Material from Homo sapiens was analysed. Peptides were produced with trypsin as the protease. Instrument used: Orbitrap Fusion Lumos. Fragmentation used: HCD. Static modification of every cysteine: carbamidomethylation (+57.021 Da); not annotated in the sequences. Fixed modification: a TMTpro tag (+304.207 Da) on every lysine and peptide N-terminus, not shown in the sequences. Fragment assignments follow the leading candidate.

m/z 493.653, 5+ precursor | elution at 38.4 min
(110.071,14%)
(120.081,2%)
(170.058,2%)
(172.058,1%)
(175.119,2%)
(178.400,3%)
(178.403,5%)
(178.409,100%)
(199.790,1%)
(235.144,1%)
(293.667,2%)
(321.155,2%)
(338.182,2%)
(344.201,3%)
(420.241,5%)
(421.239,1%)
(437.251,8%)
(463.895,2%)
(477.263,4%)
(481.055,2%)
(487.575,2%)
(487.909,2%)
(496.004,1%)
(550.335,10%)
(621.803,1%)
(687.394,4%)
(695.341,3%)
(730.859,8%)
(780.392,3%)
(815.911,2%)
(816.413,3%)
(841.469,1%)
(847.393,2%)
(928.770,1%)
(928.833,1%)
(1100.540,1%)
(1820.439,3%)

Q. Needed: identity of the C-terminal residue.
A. The residue is arginine (R).

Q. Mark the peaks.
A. 175.119 y1 +R, 338.182 y2 +Y, 437.251 y3 +V, 550.335 y4 +L, 687.394 y5 +H, 344.201 y5^2, 420.241 b1 +D, 477.263 b2 +G, 621.803 b8^2, 695.341 b9^2 +F, 463.895 b9^3, 730.859 b10^2 +A, 487.575 b10^3, 780.392 b11^2 +V, 815.911 b12^2 +A, 321.155 y2-NH3, 841.469 y7-CH4SO, 110.071 Imm-H, 120.081 Imm-F, 487.909 b10^3 isotope, 816.413 b12^2 isotope

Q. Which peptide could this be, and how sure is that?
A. DGHLDRDEFAVAM[Oxidation]HLVYR
P(correct): 0.99
Close rivals: n/a

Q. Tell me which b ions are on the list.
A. b1, b2, b8, b9, b10, b11 and b12.

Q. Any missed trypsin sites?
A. The enzyme failed to cut after R6, giving a count of 1.

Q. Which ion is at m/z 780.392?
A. That peak, m/z 780.392, is b11^2: the first 11 residues (DGHLDRDEFAV), charge 2+.

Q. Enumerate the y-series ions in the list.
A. y1, y2, y3, y4 and y5.